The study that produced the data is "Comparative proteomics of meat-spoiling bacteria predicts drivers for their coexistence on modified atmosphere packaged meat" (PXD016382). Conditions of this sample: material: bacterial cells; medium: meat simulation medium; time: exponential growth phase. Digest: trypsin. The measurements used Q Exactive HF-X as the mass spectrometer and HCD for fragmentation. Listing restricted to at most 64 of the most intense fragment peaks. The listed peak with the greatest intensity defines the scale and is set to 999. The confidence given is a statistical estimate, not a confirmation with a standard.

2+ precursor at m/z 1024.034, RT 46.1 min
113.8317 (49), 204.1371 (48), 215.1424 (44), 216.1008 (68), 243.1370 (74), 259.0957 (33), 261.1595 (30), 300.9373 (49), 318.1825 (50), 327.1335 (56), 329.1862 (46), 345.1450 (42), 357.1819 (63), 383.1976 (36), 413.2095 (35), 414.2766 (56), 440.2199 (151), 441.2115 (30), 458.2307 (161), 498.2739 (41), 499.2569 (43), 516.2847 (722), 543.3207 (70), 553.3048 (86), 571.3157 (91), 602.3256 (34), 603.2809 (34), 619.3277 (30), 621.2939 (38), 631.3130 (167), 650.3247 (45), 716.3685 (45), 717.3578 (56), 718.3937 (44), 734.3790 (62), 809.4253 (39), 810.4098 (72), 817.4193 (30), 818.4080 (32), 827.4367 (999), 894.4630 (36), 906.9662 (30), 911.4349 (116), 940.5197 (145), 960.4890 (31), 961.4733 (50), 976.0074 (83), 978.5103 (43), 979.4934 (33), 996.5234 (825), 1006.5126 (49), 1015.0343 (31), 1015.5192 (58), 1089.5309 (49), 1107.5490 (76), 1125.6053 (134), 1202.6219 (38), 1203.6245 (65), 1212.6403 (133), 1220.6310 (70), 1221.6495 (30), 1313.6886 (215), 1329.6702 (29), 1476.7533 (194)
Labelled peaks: {"y2 +GK": 204.1371, "y3 +N": 318.1825, "y5 +PT": 516.2847, "y6 +D": 631.3130, "y8 +PV": 827.4367, "y9 +I": 940.5197, "y11 +GQ": 1125.6053, "y12 +S": 1212.6403, "y13 +T": 1313.6886, "y14 +Y": 1476.7533, "b2 +IE": 243.1370, "b3 +N": 357.1819, "b4 +T": 458.2307, "b5 +L": 571.3157, "b6 +Y": 734.3790, "b9 +TSG": 979.4934, "b10 +Q": 1107.5490, "b11 +I": 1220.6310, "y5-H2O": 498.2739, "y5-NH3": 499.2569, "y8-H2O": 809.4253, "y8-NH3": 810.4098, "y17-NH3^2": 894.4630, "b4-H2O": 440.2199, "b5-H2O": 553.3048, "b6-H2O": 716.3685, "b6-NH3": 717.3578, "b7-H2O": 817.4193, "b7-NH3": 818.4080, "b9-H2O": 961.4733, "b10-H2O": 1089.5309, "b11-H2O": 1202.6219, "a2": 215.1424, "a3": 329.1862, "a5": 543.3207, "precursor-H2O^2": 1015.0343, "precursor-NH3^2": 1015.5192, "internal NT": 216.1008, "internal ENT-H2O": 327.1335, "internal ENT": 345.1450, "internal VDPT": 413.2095}
Best hit: IENTLYTSGQIPVDPTNGK - confident, 99%
Monoisotopic mass: 2046.0269 Da
Bonds covered: 14 of 18
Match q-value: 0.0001
From protein: RidA family protein (RAK27_03650, A0AAW9JT25)
Residues whose order the peaks leave open: I1-E2, P12-V13, P15-T16, G18-K19